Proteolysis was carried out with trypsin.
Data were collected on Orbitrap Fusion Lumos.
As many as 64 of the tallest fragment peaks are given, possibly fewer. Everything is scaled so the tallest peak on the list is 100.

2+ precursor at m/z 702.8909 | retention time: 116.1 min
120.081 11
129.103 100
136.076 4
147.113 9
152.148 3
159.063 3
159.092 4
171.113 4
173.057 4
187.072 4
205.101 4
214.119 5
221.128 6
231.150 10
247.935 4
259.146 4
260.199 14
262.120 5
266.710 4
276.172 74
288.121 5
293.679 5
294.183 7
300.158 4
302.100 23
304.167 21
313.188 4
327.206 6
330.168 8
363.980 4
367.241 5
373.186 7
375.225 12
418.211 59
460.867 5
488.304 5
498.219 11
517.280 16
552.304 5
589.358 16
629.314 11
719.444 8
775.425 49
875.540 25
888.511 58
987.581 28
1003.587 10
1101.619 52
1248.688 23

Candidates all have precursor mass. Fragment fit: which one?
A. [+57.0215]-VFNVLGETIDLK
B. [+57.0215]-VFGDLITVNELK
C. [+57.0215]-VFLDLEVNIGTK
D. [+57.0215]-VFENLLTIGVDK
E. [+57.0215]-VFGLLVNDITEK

A, i.e. [+57.0215]-VFNVLGETIDLK. How many b and y ions match? 12 for A, 5 for B, 4 for C, 4 for D and 4 for E.

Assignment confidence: strong
Interpreted peaks: Imm-F (120.081), a1 (129.103), y1 (147.113), internal LG (171.113), internal GE (187.072), internal NV (214.119), y2 (260.199), internal FN (262.120), a2 (276.172), internal GET (288.121), internal LGE (300.158), b2 (304.167), internal NVL (327.206), internal TID (330.168), y3 (375.225), b3 (418.211), b4 (517.280), y5 (589.358), y7 (775.425), y8 (888.511), y9 (987.581), y10 (1101.619), y11 (1248.688)